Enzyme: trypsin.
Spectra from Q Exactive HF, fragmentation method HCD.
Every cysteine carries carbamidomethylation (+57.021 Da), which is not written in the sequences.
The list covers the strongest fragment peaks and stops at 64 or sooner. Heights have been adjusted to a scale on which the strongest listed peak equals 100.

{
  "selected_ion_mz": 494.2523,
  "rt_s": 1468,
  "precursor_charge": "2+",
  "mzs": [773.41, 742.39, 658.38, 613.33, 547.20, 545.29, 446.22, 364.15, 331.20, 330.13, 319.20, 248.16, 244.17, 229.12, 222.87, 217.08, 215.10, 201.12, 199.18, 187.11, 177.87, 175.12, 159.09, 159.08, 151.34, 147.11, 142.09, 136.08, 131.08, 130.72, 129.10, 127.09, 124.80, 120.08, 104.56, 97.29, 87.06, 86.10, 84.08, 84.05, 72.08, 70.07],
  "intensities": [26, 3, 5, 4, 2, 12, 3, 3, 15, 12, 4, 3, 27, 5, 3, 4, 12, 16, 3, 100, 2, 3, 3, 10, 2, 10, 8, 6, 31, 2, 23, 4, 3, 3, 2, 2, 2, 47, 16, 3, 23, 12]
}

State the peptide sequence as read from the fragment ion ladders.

Converting the precursor at m/z 494.2523 (2+) to neutral mass gives 986.490 Da.

y-ion ladder, read starting at the C-terminus, from H2O plus a proton (19.018):
y1 147.11: +128.09 = K
y2 244.17: +97.06 = P
y3 331.20: +87.03 = S
y4 446.22: +115.02 = D
y5 545.29: +99.07 = V
y6 658.38: +113.09 = L/I
y7 773.41: +115.03 = D
The whole peptide (MH+) lies 214.09 above the last y ion, matching tentatively D + V, order unknown

b series read N-terminus first; origin at a proton (1.007):
b2 215.10: +214.09 = tentatively D + V, order unknown
b3 330.13: +115.03 = D

Sequence with mass gaps: <214.09>DLVDSPK. Any L could be I.

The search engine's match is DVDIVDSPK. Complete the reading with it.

DV weighs 214.095, for the gap of 214.09.
The whole peptide comes to 986.492 Da, against 986.490 measured.

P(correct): 0.99
Identified fragments: 147.11 y1, 244.17 y2, 331.20 y3, 446.22 y4, 545.29 y5, 658.38 y6, 773.41 y7, 215.10 b2, 330.13 b3, 129.10 y1-H2O, 187.11 a2, 201.12 internal-DI-CO, 229.12 internal-DI, 70.07 immonium P, 72.08 immonium V, 84.08 immonium K-NH3, 86.10 immonium L/I